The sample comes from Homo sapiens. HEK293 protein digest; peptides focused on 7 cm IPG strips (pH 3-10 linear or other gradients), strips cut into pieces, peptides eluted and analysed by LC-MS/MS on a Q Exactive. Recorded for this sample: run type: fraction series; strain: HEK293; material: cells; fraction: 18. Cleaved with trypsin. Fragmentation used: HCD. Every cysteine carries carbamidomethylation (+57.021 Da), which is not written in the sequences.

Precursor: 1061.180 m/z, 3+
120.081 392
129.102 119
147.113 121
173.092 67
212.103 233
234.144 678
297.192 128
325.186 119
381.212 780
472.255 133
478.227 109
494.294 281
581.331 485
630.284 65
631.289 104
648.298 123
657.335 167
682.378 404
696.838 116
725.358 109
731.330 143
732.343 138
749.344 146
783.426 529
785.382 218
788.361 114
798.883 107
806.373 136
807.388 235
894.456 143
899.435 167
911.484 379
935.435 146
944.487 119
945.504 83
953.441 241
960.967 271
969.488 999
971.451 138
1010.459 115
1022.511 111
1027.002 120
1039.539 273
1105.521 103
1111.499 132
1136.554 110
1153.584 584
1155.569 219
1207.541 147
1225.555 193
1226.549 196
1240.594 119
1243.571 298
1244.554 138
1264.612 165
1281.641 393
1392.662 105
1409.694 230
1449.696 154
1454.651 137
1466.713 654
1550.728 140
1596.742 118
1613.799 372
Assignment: TAFGTSTTGFGTNPGGLFGQQNQQTTSLFSK isolated at M+1, probability 0.90
Molecular formula: C139H210N38O48
Theoretical neutral mass: 3179.5160 Da
Share of listed intensity explained: 83%
Bonds covered: 19 of 30
Organism: Homo sapiens
Observed mass: 3180.518 Da (M+1 peak)
Interpreted peaks:
969.49 → y(18)++
381.21 → y(3)
234.14 → y(2)
1466.71 → y(13)
1153.58 → y(10)
783.43 → y(7)
581.33 → y(5)
682.38 → y(6)
1281.64 → y(11)
120.08 → imm F
911.48 → y(8)
1613.80 → y(14)
1243.57 → b(13)
494.29 → y(4)
1039.54 → y(9)
960.97 → y(18)-NH3++
953.44 → b(10)-H2O
807.39 → y(14)++
212.10 → NP internal
1409.69 → y(12)
1226.55 → b(13)-H2O isotope
1225.56 → b(13)-H2O
1264.61 → y(11)-NH3
1449.70 → y(13)-NH3
749.34 → b(8)-H2O
894.46 → y(8)-NH3
1550.73 → b(17)-NH3
971.45 → b(10)
1454.65 → b(16)
806.37 → b(9)-H2O
472.26 → PGGLF internal
1111.50 → b(12)-H2O
648.30 → b(7)-H2O
147.11 → y(1)
129.10 → y(1)-H2O
325.19 → PGGL internal
1596.74 → y(14)-NH3
696.84 → y(12)-NH3++
1010.46 → b(11)-H2O
1022.51 → y(9)-NH3
1136.55 → y(10)-NH3
478.23 → b(5)
725.36 → y(13)-NH3++
798.88 → y(14)-NH3++
1392.66 → y(12)-NH3
173.09 → b(2)